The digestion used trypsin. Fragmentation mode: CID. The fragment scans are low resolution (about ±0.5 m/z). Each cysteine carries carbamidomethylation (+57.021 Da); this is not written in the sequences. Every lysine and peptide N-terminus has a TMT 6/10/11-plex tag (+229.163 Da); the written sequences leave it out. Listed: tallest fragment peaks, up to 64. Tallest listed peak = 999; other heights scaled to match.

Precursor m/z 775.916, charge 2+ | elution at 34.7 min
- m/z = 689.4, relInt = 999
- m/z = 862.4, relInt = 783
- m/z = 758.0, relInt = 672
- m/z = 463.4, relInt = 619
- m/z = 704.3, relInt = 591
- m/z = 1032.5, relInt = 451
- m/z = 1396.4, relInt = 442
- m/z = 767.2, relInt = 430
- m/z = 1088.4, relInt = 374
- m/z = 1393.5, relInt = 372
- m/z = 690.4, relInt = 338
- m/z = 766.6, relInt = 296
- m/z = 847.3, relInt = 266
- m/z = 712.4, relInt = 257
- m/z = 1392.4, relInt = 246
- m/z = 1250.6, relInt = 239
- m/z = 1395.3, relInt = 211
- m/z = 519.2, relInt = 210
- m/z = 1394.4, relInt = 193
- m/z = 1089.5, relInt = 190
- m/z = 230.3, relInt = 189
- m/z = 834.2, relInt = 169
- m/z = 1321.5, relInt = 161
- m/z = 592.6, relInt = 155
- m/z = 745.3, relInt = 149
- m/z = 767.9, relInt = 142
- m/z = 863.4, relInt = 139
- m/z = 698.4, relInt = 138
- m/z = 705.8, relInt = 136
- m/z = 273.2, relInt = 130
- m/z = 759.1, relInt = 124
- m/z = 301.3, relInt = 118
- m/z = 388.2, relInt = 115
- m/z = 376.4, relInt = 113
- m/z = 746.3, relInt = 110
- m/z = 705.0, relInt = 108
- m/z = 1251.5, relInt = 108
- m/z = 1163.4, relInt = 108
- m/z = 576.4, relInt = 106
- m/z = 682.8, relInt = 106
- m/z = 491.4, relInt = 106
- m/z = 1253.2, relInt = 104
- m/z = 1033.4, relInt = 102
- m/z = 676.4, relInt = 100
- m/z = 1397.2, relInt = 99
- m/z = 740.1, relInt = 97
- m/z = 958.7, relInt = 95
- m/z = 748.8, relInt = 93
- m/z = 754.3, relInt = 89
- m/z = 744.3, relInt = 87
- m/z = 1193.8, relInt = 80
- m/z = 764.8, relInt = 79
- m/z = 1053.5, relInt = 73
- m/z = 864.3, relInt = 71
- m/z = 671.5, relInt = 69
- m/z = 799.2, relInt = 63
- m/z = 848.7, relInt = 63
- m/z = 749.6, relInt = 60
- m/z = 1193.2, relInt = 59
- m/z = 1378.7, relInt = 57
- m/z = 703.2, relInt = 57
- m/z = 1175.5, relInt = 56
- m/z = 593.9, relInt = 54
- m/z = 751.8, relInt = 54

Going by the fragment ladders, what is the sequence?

The 2+ precursor ion, m/z 775.916, has neutral mass 1549.817 Da.

Start at 19.018 (water plus a proton) and follow the y series from the C-terminus:
y2 463.4: +444.4 = perhaps K(+229.16) + S (order unknown)
y4 689.4: +226.0 = perhaps E + P, or L/I + L/I (order unknown)
y(n) 1032.5: +343.1 = residues left unassigned
y(n) 1163.4: +130.9 = M
y(n) 1250.6: +87.2 = S
From the final y ion to the whole peptide (MH+): 300.2 = A with the terminal +229.16

b ladder from the N-terminus, baseline proton = 1.007:
b1 301.3: +300.3 = A with the terminal +229.16
b2 388.2: +86.9 = S
b3 519.2: +131.0 = M
b4 576.4: +57.2 = G
b5 704.3: +127.9 = Q
b7 862.4: +158.1 = perhaps A + S, or G + T (order unknown)
b9 1088.4: +226.0 = perhaps E + P, or L/I + L/I (order unknown)
b10 1175.5: +87.1 = S
Step from the final b ion to the whole peptide (MH+ - H2O): 357.3 = K(+229.16)

So far the sequence reads ASMGQ[gap 158.1][gap 226.0]SK, with masses in place of the unread parts.

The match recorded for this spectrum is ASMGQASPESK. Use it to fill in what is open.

158.1: AS, 158.069 by calculation
226.0: PE, 226.095 by calculation
The peptide's calculated mass is 1549.818 Da.

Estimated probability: 99%
Interpreted peaks: [(463.4, "y2"), (689.4, "y4"), (1032.5, "y8"), (1163.4, "y9"), (1250.6, "y10"), (301.3, "b1"), (388.2, "b2"), (519.2, "b3"), (576.4, "b4"), (704.3, "b5"), (862.4, "b7"), (1088.4, "b9"), (1175.5, "b10"), (671.5, "y4-H2O"), (273.2, "a1"), (491.4, "a3"), (767.2, "prec-H2O++"), (690.4, "y4 iso1"), (863.4, "b7 iso1"), (1033.4, "y8 iso1"), (1089.5, "b9 iso1"), (1251.5, "y10 iso1")]